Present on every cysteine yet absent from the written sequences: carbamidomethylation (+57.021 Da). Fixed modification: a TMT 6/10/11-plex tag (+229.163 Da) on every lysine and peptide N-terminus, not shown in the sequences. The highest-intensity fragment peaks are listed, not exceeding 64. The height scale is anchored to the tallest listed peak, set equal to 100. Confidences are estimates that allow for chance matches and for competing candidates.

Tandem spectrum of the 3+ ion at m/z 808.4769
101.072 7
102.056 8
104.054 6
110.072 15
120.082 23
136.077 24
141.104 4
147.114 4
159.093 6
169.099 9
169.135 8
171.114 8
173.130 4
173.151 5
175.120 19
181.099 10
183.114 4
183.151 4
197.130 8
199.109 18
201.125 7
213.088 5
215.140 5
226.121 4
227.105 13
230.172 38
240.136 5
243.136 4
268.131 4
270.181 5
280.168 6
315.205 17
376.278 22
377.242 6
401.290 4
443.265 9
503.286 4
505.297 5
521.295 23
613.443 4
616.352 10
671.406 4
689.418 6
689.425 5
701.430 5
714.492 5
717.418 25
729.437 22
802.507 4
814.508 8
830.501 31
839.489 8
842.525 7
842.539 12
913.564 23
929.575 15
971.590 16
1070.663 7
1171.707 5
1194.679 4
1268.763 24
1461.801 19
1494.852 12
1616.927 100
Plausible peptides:
1) FQP[+15.9949]VLVPEPTVEQTIVILR (prob. 55%)
Measured neutral mass: 2422.409 Da
Marked peaks:
175.12  y1
401.29  y3
613.44  y5
714.49  y6
971.59  y8
1070.66  y9
1171.71  y10
1268.76  y11
1494.85  y13
377.24  b1
505.30  b2
717.42  b4
830.50  b5
929.58  b6
689.43  a4
802.51  a5
101.07  Q immonium
102.06  E immonium
120.08  F immonium
230.17  cleaved tag

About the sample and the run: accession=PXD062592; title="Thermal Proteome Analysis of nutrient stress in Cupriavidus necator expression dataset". The sample under study is from Cupriavidus necator H16. Experimental condition: strain: H16; material: cells. Digestion was done with trypsin. Acquisition instrument: Q Exactive. The peak lists were processed by MaxQuant, which moves fragments of known charge to their 1+ m/z.